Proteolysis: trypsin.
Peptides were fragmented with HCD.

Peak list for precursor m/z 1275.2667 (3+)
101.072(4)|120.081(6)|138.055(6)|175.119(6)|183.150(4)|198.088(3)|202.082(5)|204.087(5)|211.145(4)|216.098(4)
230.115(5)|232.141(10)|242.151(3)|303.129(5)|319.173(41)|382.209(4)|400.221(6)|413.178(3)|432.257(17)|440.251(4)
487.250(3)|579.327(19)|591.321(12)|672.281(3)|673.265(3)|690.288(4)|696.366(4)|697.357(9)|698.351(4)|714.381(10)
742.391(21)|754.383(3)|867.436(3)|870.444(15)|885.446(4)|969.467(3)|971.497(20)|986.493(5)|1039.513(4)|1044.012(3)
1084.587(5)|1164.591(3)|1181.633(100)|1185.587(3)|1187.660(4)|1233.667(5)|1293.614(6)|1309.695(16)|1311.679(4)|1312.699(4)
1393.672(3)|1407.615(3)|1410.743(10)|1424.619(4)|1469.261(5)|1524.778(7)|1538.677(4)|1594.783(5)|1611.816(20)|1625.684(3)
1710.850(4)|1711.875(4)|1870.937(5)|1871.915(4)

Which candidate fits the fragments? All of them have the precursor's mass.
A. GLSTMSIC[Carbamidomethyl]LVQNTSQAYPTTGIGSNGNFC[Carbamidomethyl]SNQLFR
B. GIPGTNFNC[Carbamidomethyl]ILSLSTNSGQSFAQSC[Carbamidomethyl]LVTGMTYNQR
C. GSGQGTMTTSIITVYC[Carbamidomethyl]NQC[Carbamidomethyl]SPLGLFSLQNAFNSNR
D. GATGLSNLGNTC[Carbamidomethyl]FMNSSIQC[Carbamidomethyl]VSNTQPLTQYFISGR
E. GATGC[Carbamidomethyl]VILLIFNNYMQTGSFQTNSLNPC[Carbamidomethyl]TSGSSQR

Select D (GATGLSNLGNTC[Carbamidomethyl]FMNSSIQC[Carbamidomethyl]VSNTQPLTQYFISGR). Count the b and y ions that match: 1 for A, 1 for B, 2 for C, 22 for D and 3 for E.

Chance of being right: 99%
Peak labels: 101.072 a2, 120.081 imm(F), 175.119 y1, 183.150 int(PL-CO), 198.088 int(NT-H2O), 202.082 int(SN), 211.145 int(PL), 216.098 int(NT), 230.115 b3, 232.141 y2, 242.151 int(IQ), 303.129 int(SNT), 319.173 y3, 382.209 b5-H2O, 400.221 b5, 432.257 y4, 440.251 int(TQPL), 487.250 b6, 579.327 y5, 591.321 y10(2+), 696.366 b8-H2O, 697.357 b8-NH3, 714.381 b8, 742.391 y6, 867.436 b10-H2O, 870.444 y7, 885.446 b10, 969.467 b11-NH3, 971.497 y8, 986.493 b11, 1084.587 y9, 1181.633 y10, 1309.695 y11, 1407.615 b14-NH3, 1410.743 y12, 1524.778 y13, 1538.677 b15, 1594.783 y14-NH3, 1611.816 y14